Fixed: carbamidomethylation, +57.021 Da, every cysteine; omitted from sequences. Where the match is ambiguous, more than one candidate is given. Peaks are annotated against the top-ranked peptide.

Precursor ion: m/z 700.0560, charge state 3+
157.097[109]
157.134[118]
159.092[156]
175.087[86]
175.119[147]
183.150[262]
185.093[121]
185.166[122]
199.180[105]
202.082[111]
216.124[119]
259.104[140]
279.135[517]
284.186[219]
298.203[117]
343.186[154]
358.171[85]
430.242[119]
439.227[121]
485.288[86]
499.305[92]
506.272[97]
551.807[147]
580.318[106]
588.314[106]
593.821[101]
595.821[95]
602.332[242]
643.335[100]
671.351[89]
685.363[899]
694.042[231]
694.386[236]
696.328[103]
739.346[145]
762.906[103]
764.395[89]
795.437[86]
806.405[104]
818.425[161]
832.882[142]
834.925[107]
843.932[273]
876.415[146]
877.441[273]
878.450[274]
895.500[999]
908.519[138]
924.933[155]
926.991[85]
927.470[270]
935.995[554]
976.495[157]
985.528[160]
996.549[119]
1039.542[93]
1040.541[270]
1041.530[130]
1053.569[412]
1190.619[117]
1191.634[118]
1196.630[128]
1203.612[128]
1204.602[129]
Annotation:
895.500 y9
685.363 y7
935.995 y18^2
1053.569 y11
843.932 y16^2
602.332 b11^2
694.386 parent-NH3^3
694.042 parent-H2O^3
985.528 y19^2
343.186 y7^2
551.807 b10^2
175.119 y1
908.519 b8
185.093 int. PS
430.242 y4
996.549 y10
1190.619 y12
157.097 int. PS-CO
834.925 y16-H2O^2
588.314 y6
593.821 b11-NH3^2
595.821 y12^2
795.437 b7
926.991 y18-H2O^2
Peptide call: KVAIYGYLHGTPLPSAPGTR
Confidence: confident
Also possible: none in contention
Modifications: none | Formula: C97H152N26O26 | Calculated monoisotopic mass: 2097.1371 Da | Explained intensity: 49% | Backbone bonds with an ion: 12 of 19 | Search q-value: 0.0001 | Taxon: Saccharomyces cerevisiae | Observed mass: 2097.146 Da

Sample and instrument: The material is from Saccharomyces cerevisiae. Sample details: treatment: anti-FLAG pull-down (bait Xrn1-FLAG); extract: SDS-PAGE in-gel tryptic digest. Digestion: trypsin. For these measurements the instrument was Q Exactive and fragmentation was done by HCD.